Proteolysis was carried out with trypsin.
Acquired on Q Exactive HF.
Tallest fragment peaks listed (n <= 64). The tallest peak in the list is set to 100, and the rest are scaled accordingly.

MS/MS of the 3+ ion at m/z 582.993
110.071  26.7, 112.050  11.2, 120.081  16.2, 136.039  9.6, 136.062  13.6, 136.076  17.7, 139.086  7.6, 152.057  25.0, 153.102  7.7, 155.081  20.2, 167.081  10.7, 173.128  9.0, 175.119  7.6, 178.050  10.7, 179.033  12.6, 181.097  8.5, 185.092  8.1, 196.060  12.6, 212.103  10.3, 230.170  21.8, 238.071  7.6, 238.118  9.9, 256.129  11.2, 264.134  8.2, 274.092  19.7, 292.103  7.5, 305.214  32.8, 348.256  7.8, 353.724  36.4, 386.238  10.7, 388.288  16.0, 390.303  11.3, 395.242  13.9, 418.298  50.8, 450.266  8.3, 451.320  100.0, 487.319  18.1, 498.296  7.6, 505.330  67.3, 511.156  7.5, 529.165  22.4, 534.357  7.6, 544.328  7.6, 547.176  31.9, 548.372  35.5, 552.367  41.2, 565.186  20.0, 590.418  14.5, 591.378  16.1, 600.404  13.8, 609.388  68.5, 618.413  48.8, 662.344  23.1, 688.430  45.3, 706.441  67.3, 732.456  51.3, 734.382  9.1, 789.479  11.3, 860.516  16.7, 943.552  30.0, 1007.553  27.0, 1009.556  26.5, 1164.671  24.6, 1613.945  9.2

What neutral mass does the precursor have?
1745.957 Da, which is the difference m/z − 1.00728 multiplied by 3.

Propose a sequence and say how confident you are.
[TMTpro]-ISINQT[Phospho]PGTK[TMTpro]
ID confidence: near certain

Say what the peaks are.
451.32 y1, 552.37 y2, 609.39 y3, 706.44 y4, 353.72 y4²⁺, 418.30 b1, 505.33 b2, 618.41 b3, 732.46 b4, 860.52 b5, 534.36 y2-H2O, 591.38 y3-H2O, 688.43 y4-H2O, 789.48 y5-H3PO4, 395.24 y5-H3PO4²⁺, 487.32 b2-H2O, 600.40 b3-H2O, 943.55 b6-H3PO4, 390.30 a1, 590.42 a3, 155.08 int PG, 238.12 int PGT-H2O, 256.13 int PGT, 305.21 whole tag

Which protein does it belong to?
LIM domain 7 (Lmo7, A0ABK0LP56), residues 1070 to 1079 (other genes whose proteins hold it: 2).

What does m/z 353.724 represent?
m/z: 353.724 | Ion: y4²⁺ | Description: the last 4 residues (PGTK), charge 2+

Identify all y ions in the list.
y1, y2, y3 and y4.

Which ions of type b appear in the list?
b1, b2, b3, b4 and b5.